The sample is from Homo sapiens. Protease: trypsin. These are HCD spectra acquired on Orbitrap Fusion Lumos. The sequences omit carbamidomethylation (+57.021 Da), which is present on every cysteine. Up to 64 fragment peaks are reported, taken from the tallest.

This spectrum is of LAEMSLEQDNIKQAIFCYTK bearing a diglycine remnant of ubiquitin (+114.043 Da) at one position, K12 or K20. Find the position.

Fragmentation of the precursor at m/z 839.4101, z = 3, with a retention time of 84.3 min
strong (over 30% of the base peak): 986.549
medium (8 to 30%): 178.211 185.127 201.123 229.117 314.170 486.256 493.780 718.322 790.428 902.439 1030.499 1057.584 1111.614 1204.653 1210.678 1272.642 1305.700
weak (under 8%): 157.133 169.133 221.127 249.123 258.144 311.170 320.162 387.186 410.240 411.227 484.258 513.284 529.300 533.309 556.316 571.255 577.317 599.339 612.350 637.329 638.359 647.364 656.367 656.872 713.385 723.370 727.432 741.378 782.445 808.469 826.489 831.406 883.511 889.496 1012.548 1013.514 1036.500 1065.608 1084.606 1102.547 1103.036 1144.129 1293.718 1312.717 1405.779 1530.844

Ion evidence (y5 at 718.322, y6 at 831.406 and y8 at 1030.499) fits K12, not K20. The site turns out to be K12: LAEMSLEQDNIK[+114.0429]QAIFCYTK.

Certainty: 99%
Peak annotations: 718.322 is y5 | 185.127 is b2 | 1030.499 is y8 | 902.439 is b8 | 1272.642 is y9 | 314.170 is b3 | 157.133 is a2 | 831.406 is y6 | 741.378 is y11-H2O^2+ | 571.255 is y4 | 1036.500 is y16^2+ | 411.227 is y3
Probable co-eluting peptide: VETGVLKPGMVVTFAPVNVTTEVK [z=3] - 229.117 is b2 | 387.186 is b4 | 486.256 is b5 | 577.317 is y5 | 599.339 is b6 | 727.432 is b7 | 790.428 is y7 | 889.496 is y8 | 986.549 is y9 | 1012.548 is b10 | 1057.584 is y10 | 1111.614 is b11 | 1204.653 is y11 | 1210.678 is b12 | 1305.700 is y12